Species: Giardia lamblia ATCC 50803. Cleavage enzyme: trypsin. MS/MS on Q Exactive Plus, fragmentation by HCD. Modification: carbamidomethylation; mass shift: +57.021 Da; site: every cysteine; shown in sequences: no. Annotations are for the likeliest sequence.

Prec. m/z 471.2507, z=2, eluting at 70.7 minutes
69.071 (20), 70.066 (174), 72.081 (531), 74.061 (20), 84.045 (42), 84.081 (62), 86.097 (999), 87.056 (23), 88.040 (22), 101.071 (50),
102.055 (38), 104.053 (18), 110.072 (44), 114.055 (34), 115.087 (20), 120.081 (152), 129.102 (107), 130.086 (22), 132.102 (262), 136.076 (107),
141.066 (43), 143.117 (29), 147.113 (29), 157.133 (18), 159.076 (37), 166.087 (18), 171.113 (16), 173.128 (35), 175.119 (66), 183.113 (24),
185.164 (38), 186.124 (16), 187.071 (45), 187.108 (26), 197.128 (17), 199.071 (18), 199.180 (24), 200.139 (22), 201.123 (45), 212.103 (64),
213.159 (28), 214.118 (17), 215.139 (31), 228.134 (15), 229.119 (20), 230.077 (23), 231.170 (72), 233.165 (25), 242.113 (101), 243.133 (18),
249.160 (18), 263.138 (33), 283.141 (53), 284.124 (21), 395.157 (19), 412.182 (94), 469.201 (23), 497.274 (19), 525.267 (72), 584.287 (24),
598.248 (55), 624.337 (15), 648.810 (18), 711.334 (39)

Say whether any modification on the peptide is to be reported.
Modifications to report: none.

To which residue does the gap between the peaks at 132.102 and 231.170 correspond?
Taking the difference yields 99.068, in agreement with valine (V), residue mass 99.068.

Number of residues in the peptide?
9 amino acid residues.

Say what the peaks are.
imm P: 70.066
imm V: 72.081
imm E-H2O: 84.045
imm L/I: 86.097
imm N: 87.056
imm D: 88.040
imm E: 102.055
y1: 132.102
a2: 159.076
b2: 187.071
int PN: 212.103
y2-H2O: 213.159
int EI-CO: 215.139
y2: 231.170
int EI: 243.133
int PNA: 283.141
b3: 284.124
int PNAE: 412.182
b5: 469.201
int PNAEI: 525.267
b6: 598.248
int PNAEIV: 624.337
b7: 711.334

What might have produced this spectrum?
1. ADPNAEIVL [0.98]

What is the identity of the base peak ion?
Identity of m/z 86.097: imm L/I - the immonium ion of leucine or isoleucine.

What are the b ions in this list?
b2, b3, b5, b6 and b7.